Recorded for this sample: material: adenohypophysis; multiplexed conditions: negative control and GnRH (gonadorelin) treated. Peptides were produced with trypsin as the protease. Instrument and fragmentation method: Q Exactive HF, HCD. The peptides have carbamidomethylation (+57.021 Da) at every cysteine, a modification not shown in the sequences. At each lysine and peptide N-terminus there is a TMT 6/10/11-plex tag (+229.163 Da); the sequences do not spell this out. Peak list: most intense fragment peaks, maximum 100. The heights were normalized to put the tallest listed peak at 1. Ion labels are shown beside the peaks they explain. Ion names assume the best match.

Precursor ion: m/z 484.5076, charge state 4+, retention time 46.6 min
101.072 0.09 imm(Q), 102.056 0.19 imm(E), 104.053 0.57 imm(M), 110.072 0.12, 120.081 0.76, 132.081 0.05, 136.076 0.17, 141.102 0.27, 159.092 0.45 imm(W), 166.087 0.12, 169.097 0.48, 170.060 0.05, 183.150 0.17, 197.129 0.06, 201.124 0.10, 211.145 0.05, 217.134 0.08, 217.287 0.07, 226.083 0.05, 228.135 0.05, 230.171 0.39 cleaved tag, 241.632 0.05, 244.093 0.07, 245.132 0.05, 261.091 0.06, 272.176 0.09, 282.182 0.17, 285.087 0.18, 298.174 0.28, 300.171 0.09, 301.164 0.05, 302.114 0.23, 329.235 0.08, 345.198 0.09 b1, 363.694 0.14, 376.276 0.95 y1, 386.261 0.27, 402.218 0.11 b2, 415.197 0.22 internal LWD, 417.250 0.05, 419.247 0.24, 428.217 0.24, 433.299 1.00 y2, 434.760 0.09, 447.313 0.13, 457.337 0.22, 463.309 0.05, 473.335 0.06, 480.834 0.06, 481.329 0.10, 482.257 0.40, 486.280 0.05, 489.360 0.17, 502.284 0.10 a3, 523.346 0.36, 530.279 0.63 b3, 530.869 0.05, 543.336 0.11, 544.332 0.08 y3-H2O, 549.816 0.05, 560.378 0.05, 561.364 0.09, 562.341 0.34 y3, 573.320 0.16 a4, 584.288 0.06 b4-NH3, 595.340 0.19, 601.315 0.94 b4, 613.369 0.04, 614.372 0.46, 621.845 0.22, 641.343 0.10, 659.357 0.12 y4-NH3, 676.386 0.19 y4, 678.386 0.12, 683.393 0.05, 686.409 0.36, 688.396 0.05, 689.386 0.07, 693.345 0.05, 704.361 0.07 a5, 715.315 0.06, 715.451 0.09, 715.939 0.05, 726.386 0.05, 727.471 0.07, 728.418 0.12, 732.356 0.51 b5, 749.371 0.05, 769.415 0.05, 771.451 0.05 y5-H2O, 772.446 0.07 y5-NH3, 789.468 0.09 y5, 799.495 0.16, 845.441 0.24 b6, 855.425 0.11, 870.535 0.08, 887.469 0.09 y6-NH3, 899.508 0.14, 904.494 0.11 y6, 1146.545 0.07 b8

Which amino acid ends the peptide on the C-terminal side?
K, lysine.

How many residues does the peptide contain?
Its length is 13 residues.

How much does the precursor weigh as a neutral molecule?
Neutral mass: 1934.001 Da; formula: (m/z − 1.00728) × 4.

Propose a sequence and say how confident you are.
DGQAMLWDLNEGK
Match probability: 99%

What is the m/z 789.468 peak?
The ion at m/z 789.468 is y5, corresponding to the last 5 residues (LNEGK), charge 1+.